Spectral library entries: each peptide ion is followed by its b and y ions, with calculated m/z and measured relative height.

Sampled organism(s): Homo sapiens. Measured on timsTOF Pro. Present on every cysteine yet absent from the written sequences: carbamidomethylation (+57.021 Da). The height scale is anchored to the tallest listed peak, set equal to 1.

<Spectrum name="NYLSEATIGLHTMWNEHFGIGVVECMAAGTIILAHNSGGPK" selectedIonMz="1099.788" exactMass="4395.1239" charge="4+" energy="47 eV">
<mz_array>440.735 478.230 497.277 559.283 604.343 678.309 696.342 767.379 849.427 880.464 1041.527</mz_array>
<intensity_array>1.00 0.21 0.89 0.43 0.89 0.58 0.91 0.86 0.26 0.64 0.81</intensity_array>
<label>"y9^2" "b4" "y10^2" "y6" "y12^2" "b6" "y7" "y8" "y17^2" "y9" "y21^2"</label>
</Spectrum>

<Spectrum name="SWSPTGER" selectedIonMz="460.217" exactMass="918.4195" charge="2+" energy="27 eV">
<mz_array>274.119 361.183 462.231 559.283 646.315</mz_array>
<intensity_array>0.44 0.56 0.35 0.97 1.00</intensity_array>
<label>"b2" "y3" "y4" "y5" "y6"</label>
</Spectrum>

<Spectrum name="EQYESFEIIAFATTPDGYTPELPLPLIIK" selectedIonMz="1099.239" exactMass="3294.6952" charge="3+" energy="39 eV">
<mz_array>566.871 583.418 617.394 637.246 784.315 793.555 833.477 906.639 913.357 934.524 970.043 1026.442 1043.577 1079.096 1132.734 1139.526 1192.180 1210.563 1233.782 1256.701 1357.631 1529.716 1665.946</mz_array>
<intensity_array>0.77 0.47 0.64 0.27 0.26 0.47 1.00 0.76 0.11 0.55 0.47 0.24 0.48 0.46 0.30 0.67 0.29 0.26 0.45 0.57 0.28 0.44 0.24</intensity_array>
<label>"y10^2" "y5" "y11^2" "b5" "b6" "y7" "y15^2" "y8" "b7" "y17^2" "y18^2" "b8" "y19^2" "y20^2" "y10" "b9" "y22^2" "b10" "y11" "y23^2" "b11" "b13" "y15"</label>
</Spectrum>

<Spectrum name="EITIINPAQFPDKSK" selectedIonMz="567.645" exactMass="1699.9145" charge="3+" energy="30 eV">
<mz_array>344.182 566.293 622.835 679.377 729.901 1244.663</mz_array>
<intensity_array>0.51 0.35 1.00 0.84 0.62 0.26</intensity_array>
<label>"b3" "y10^2" "y11^2" "y12^2" "y13^2" "y11"</label>
</Spectrum>

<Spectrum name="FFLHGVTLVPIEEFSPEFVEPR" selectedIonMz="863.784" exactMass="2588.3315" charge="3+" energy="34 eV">
<mz_array>295.144 401.214 437.227 458.258 554.277 556.319 647.351 677.382 701.377 741.903 776.394 788.388 815.437 858.953 873.446 915.509 960.479 1014.577 1045.535 1107.547 1148.105 1224.714 1236.589 1353.757 1365.632</mz_array>
<intensity_array>0.74 0.41 0.72 0.51 0.73 0.73 0.37 0.77 0.47 0.99 0.71 0.40 0.58 0.53 0.81 0.30 0.83 1.00 0.61 0.32 0.65 0.53 0.45 0.39 0.18</intensity_array>
<label>"b2" "y3" "y7^2" "b8^2" "y9^2" "b10^2" "y5" "b12^2" "b6" "b13^2" "y6" "y13^2" "b14^2" "b15^2" "y7" "b8" "y8" "b9" "b18^2" "y9" "y20^2" "b11" "y10" "b12" "y11"</label>
</Spectrum>

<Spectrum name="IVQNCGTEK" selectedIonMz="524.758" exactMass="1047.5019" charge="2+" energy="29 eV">
<mz_array>213.160 594.255 708.298 836.357 935.425</mz_array>
<intensity_array>0.67 1.00 0.66 0.41 0.89</intensity_array>
<label>"b2" "y5" "y6" "y7" "y8"</label>
</Spectrum>

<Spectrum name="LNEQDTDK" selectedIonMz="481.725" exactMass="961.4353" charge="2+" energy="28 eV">
<mz_array>262.140 363.187 478.214 606.273 735.316 849.358</mz_array>
<intensity_array>0.38 0.69 0.64 0.80 1.00 0.92</intensity_array>
<label>"y2" "y3" "y4" "y5" "y6" "y7"</label>
</Spectrum>

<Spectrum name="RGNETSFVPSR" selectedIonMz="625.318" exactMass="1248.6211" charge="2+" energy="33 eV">
<mz_array>262.151 457.215 458.272 645.295 692.373 792.363 891.432 922.463 1093.527</mz_array>
<intensity_array>0.50 0.61 0.26 0.63 0.73 1.00 0.53 0.14 0.44</intensity_array>
<label>"y2" "b4" "y4" "b6" "y6" "b7" "b8" "y8" "y10"</label>
</Spectrum>

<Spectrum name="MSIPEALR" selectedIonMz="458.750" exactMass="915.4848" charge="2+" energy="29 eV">
<mz_array>288.203 359.240 488.283 585.336 698.420 785.452</mz_array>
<intensity_array>0.24 0.12 0.29 1.00 0.23 0.34</intensity_array>
<label>"y2" "y3" "y4" "y5" "y6" "y7"</label>
</Spectrum>

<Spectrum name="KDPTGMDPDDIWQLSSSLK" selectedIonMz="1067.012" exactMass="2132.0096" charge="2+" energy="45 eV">
<mz_array>347.229 442.230 630.292 745.319 762.436 948.515 1072.425 1176.626 1388.706</mz_array>
<intensity_array>0.46 0.60 0.74 0.85 1.00 0.34 0.39 0.26 0.36</intensity_array>
<label>"y3" "b4" "b6" "b7" "y7" "y8" "b10" "y10" "y12"</label>
</Spectrum>

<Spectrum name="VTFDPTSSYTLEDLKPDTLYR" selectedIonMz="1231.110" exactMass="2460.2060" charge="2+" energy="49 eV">
<mz_array>661.319 748.351 764.394 892.489 998.447 1005.573 1249.642 1456.648</mz_array>
<intensity_array>0.77 0.74 1.00 0.58 0.25 0.64 0.36 0.62</intensity_array>
<label>"b6" "b7" "y6" "y7" "b9" "y8" "y10" "b13"</label>
</Spectrum>

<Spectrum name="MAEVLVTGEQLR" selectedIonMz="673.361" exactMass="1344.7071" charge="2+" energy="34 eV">
<mz_array>203.085 332.127 431.196 602.326 643.348 703.373 802.442 915.526 1014.594 1143.637</mz_array>
<intensity_array>0.38 0.33 0.34 0.24 0.30 0.38 1.00 0.40 0.25 0.23</intensity_array>
<label>"b2" "b3" "b4" "y5" "b6" "y6" "y7" "y8" "y9" "y10"</label>
</Spectrum>